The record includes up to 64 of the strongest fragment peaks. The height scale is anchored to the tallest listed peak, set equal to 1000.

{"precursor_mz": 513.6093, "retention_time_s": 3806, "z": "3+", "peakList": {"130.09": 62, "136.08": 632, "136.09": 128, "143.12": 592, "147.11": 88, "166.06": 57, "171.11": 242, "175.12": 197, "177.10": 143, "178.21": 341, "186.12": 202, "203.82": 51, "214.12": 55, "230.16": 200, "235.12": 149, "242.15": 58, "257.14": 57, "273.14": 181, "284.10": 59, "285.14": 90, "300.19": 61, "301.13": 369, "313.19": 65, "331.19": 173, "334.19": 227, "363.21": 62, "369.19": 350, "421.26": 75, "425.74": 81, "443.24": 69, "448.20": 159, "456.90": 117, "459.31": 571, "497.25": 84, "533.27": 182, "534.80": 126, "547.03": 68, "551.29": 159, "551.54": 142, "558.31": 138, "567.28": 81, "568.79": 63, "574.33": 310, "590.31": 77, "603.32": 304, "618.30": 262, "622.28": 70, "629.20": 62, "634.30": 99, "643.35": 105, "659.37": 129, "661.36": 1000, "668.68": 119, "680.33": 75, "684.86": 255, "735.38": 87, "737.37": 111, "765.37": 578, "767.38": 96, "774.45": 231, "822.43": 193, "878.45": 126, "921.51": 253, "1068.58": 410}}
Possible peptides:
* AVYHFFISDGVRK: 99%
Theoretical neutral mass: 1537.8041 Da | Matched intensity: 64% | Bond coverage: 9 of 12 | Observed mass: 1537.806 Da | Peptide ends: one end was not made by the enzyme | Order not shown by the fragments: A1-V2, G10-R12
Annotated peaks: 661.36 is y6, 136.08 is Y immonium, 143.12 is a2, 765.37 is b6, 459.31 is y4, 1068.58 is y9, 301.13 is int(YH), 574.33 is y5, 603.32 is y10^2+, 618.30 is b5, 684.86 is y11^2+, 921.51 is y8, 171.11 is b2, 774.45 is y7, 230.16 is y4^2+, 273.14 is int(YH-CO), 331.19 is y6^2+, 448.20 is int(YHF), 878.45 is b7, 534.80 is y9^2+, 456.90 is y11^3+, 737.37 is a6, 643.35 is y6-H2O, 285.14 is int(HF), 147.11 is y1, 590.31 is a5, 130.09 is y1-NH3, 257.14 is int(HF-CO)

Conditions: Organism of origin: Macaca mulatta. Experimental condition: material: depleted plasma; health: cortical injury of primary motor cortex; time: 14 days after injury (before second infusion). Proteolytic enzyme: trypsin. Instrument and fragmentation method: Orbitrap Fusion Lumos, HCD.